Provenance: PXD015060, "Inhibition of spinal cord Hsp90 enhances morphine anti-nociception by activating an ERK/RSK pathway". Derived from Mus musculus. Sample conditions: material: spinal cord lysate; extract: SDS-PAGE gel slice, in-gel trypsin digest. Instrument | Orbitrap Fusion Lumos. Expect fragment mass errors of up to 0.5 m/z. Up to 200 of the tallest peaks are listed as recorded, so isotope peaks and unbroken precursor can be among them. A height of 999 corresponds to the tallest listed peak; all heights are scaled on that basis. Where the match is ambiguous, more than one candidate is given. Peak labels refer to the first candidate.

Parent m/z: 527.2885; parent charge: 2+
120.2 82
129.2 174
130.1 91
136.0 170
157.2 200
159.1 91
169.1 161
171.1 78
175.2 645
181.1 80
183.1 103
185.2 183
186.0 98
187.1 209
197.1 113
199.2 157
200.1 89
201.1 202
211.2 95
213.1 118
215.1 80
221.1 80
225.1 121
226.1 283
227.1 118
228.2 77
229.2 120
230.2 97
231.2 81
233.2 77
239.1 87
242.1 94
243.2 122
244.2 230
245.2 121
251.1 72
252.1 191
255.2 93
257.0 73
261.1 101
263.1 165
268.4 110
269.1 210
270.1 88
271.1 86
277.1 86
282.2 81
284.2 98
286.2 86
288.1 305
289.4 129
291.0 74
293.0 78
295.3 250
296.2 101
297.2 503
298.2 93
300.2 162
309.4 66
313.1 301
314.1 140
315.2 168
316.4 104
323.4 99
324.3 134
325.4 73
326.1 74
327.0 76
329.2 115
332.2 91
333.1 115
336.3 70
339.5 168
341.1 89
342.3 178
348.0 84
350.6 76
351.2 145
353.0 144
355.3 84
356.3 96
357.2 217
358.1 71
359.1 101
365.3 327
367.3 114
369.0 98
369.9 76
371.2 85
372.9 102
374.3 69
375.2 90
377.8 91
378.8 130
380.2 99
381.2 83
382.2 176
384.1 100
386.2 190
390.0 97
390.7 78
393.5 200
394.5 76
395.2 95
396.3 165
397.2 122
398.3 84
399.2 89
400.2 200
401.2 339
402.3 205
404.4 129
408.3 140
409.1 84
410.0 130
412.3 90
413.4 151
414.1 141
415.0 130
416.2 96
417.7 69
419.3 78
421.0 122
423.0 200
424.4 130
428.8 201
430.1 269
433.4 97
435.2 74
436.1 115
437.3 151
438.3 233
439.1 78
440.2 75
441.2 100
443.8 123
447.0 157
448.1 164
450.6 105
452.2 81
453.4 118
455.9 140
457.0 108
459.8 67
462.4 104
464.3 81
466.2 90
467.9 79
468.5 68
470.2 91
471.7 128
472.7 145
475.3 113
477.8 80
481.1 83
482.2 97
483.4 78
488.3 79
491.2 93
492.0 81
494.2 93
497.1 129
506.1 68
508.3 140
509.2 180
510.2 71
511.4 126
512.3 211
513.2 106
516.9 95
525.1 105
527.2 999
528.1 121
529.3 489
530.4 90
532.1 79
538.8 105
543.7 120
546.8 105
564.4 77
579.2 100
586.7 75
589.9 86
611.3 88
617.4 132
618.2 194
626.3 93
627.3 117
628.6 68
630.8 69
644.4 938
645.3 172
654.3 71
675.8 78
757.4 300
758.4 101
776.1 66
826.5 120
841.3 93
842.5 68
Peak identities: 175.2 = y1 +R; 288.1 = y2 +L; 401.2 = y3 +L; 529.3 = y4 +Q; 644.4 = y5 +D; 757.4 = y6 +L; 226.1 = b2 +[-17.0265]-QN; 297.2 = b3 +A; 269.1 = a3; 530.4 = y4 iso1; 645.3 = y5 iso1; 758.4 = y6 iso1
First choice: [-17.0265]-QNALDQLLR [secure]
PTMs: cyclisation to pyroglutamate on the N-terminus
Elemental formula: C45H76N14O15
Monoisotopic mass: 1052.5615 Da
Precursor mass error: +0.9 ppm
Protein's organism: Mus musculus
Measured neutral mass: 1052.562 Da
Order taken from the database: Q1-N2